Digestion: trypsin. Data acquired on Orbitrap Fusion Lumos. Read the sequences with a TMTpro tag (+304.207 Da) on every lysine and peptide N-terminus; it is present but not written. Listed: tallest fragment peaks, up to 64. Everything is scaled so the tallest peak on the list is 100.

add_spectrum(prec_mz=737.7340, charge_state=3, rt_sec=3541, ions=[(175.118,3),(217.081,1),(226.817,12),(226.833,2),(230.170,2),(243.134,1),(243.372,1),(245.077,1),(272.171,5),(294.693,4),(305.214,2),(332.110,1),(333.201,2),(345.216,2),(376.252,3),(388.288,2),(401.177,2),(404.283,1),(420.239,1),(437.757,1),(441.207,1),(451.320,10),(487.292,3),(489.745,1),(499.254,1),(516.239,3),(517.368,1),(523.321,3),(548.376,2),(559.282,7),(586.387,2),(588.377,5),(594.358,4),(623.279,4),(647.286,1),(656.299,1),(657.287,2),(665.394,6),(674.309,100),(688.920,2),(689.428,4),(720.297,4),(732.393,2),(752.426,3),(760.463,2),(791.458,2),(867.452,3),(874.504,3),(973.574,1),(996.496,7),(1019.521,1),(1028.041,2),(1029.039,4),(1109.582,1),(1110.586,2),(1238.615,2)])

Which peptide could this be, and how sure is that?
1. AFAASN(+0.98)ELEVNATHK, 99%

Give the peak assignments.
y1: 451.32
y2: 588.38
y2++: 294.69
y3: 689.43
y3++: 345.22
y4: 760.46
y5: 874.50
y5++: 437.76
y6: 973.57
y6++: 487.29
b1: 376.25
b2: 523.32
b3: 594.36
b4: 665.39
b5: 752.43
b6: 867.45
b7: 996.50
b8: 1109.58
b9: 1238.62
int. SN(+0.98)E: 332.11
cleaved tag: 305.21